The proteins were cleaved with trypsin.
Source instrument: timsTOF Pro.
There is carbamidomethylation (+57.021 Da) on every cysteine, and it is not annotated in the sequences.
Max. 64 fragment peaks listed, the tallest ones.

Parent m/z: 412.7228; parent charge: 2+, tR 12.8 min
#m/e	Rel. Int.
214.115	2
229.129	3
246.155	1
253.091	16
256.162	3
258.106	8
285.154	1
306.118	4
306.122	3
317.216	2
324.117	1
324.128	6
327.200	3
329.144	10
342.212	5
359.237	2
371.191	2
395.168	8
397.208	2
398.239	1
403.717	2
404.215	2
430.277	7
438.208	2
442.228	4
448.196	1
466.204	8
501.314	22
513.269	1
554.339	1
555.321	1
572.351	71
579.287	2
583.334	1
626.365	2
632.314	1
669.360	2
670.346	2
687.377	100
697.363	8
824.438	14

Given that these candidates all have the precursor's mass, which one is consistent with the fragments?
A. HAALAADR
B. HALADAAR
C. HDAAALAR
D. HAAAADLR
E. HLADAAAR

C. Matches (b and y ions) = 1 for A, 3 for B, 11 for C, 1 for D and 3 for E.

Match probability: 0.99
Identified fragments:
mz,ion
687.377,y7+
572.351,y6+
501.314,y5+
253.091,b2+
824.438,prec+
329.144,int. DAAA
466.204,b5+
258.106,int. DAA
395.168,b4+
430.277,y4+
324.128,b3+
342.212,y3-NH3+
306.118,b3-H2O+
229.129,y2-NH3+
327.200,int. AAAL
579.287,b6+
669.360,y7-H2O+
670.346,y7-NH3+
359.237,y3+
438.208,a5+
404.215,prec-H2O++ 13C
403.717,prec-H2O++
555.321,y6-NH3+
246.155,y2+
448.196,b5-H2O+
632.314,b7-H2O+